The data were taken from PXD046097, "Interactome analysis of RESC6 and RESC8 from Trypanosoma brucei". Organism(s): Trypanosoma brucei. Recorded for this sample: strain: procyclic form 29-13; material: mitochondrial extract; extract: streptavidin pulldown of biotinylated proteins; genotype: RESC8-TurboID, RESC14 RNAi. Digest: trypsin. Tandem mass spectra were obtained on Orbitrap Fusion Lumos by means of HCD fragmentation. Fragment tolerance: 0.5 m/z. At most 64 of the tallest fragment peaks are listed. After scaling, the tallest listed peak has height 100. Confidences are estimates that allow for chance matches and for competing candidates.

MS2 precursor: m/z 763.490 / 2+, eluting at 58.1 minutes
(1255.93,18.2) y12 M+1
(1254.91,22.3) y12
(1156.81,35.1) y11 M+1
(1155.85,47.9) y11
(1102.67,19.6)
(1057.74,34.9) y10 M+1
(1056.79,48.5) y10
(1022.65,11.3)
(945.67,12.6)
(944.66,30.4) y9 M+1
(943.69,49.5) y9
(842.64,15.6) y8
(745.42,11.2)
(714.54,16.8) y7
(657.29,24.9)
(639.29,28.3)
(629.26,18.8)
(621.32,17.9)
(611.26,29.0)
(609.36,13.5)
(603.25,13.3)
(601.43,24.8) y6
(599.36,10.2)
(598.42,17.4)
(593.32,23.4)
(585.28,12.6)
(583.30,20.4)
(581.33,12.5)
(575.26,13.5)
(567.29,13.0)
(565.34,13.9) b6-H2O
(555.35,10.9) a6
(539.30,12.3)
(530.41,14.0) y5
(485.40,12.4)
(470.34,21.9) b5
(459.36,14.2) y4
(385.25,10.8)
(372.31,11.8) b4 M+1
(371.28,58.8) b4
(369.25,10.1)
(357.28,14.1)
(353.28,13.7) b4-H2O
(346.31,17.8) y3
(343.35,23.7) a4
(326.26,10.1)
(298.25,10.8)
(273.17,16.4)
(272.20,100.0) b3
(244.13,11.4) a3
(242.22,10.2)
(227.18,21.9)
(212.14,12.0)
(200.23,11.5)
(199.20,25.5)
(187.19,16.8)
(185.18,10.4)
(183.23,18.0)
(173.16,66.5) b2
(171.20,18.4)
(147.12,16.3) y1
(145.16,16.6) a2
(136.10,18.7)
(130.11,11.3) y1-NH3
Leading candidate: TAVVVLTQIAAIAKK [confident]
PTMs: none; Chemical formula: C70H128N18O19; From protein: Triosephosphate isomerase, glycosomal (P04789); Precursor neutral mass: 1524.965 Da